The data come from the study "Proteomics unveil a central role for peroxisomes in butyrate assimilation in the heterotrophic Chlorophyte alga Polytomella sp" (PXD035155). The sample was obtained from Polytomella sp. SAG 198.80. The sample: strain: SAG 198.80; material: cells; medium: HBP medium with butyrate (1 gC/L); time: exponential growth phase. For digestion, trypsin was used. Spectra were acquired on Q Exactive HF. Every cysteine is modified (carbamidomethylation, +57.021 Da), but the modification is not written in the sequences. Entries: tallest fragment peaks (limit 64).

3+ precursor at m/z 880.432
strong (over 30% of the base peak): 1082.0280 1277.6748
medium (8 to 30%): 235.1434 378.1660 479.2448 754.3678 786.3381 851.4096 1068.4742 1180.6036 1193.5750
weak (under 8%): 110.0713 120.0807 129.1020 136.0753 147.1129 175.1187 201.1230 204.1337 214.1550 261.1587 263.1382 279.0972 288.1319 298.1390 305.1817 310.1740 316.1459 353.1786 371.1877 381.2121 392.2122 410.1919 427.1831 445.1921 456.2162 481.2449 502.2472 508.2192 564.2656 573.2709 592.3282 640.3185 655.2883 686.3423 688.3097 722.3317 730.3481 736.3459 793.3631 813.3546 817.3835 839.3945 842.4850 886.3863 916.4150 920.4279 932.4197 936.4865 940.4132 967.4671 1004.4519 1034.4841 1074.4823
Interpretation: VYDVTEFLEEHPGGFDVIISSTGK
Estimated probability: 99%
PTMs: none | Molecular formula: C120H179N27O40 | Share of listed intensity explained: 53% | Protein: Cytochrome b5 heme-binding domain-containing protein (PPAR00522_LOCUS17391, A0A7S0VAG2) | Position in protein: 29-52 | Observed mass: 2638.274 Da
Peak assignments: 1277.6748 = y13, 1082.0280 = y20^2, 378.1660 = b3, 479.2448 = y5, 1180.6036 = y12, 235.1434 = a2, 592.3282 = y6, 967.4671 = b8, 136.0753 = Imm-Y, 730.3481 = b12^2, 392.2122 = y4, 263.1382 = b2, 279.0972 = int YD, 120.0807 = Imm-F, 129.1020 = y1-18, 110.0713 = Imm-H, 305.1817 = y3, 261.1587 = int FL, 147.1129 = y1, 204.1337 = y2, 201.1230 = int VT, 445.1921 = int DVTE